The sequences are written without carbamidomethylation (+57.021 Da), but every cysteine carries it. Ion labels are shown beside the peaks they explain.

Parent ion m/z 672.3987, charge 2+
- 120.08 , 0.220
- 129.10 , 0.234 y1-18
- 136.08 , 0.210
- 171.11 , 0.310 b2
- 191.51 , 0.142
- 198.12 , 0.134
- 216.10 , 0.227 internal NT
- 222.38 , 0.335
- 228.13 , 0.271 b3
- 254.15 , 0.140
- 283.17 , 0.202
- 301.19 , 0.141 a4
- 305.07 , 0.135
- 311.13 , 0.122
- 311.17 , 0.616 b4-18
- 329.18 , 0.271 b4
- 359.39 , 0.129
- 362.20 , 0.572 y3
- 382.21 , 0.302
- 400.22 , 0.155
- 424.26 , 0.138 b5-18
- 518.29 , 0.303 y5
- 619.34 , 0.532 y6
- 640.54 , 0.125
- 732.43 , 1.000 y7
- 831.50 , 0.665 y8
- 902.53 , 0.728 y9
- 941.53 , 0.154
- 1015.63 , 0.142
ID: LGGTLAVLTGVNTK
Confidence in the match: very high
Mods: none
Formula: C59H106N16O19
Calculated mass: 1342.7820 Da
Precursor mass error: +0.6 ppm
Precursor neutral mass: 1342.783 Da
Order not fixed by the main ion series: L1-G2, G10-V11, N12-K14

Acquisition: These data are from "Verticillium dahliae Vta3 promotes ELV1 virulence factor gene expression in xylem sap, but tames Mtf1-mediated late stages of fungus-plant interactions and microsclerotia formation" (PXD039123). The origin of the sample is Verticillium dahliae JR2. Sample details: strain: JR2; material: mycelium; medium: potato dextrose medium; time: 5 days growth; extract: GFP-Trap pull-down eluate. The digesting enzyme was trypsin. Analysis was carried out on Q Exactive HF. Peaks come from MaxQuant's processed lists, in which most multiply charged fragments are given as 1+.